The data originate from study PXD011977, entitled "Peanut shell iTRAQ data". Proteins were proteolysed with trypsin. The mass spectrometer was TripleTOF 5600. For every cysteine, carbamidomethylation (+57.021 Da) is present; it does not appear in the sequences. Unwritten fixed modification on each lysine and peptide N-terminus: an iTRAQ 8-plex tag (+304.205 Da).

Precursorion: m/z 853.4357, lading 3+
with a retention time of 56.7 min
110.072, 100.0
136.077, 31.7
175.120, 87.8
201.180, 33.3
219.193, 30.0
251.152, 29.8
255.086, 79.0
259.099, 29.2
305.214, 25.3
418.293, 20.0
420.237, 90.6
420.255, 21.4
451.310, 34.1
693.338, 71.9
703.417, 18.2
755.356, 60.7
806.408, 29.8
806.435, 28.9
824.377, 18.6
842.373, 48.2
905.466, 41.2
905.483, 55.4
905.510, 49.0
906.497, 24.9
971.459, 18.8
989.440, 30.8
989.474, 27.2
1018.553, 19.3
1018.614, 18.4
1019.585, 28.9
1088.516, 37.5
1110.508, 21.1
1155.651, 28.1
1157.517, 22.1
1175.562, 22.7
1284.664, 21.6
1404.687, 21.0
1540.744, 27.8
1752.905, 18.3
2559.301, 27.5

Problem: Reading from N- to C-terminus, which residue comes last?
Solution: It is arginine (R).

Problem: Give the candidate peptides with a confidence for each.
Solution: DYGDSFVSVEHLVLGFAQDR
Conf.: confident

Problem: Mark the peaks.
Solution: imm H = 110.072; imm Y = 136.077; y1 = 175.120; int(HL) = 251.152; cleaved tag = 305.214; b1 = 420.237; y6 = 693.338; b4 = 755.356; y7 = 806.408; b5-H2O = 824.377; b5 = 842.373; y8 = 905.483; b6-H2O = 971.459; b6 = 989.440; y9 = 1018.553; b7 = 1088.516; b8 = 1175.562; y11 = 1284.664; b11 = 1540.744; b13 = 1752.905

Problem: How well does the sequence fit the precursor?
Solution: The computed m/z is 853.4325; the error is therefore +3.8 ppm.

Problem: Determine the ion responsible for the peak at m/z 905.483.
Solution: Ion: y8. m/z: 905.483. Corresponds to the last 8 residues (VLGFAQDR), charge 1+.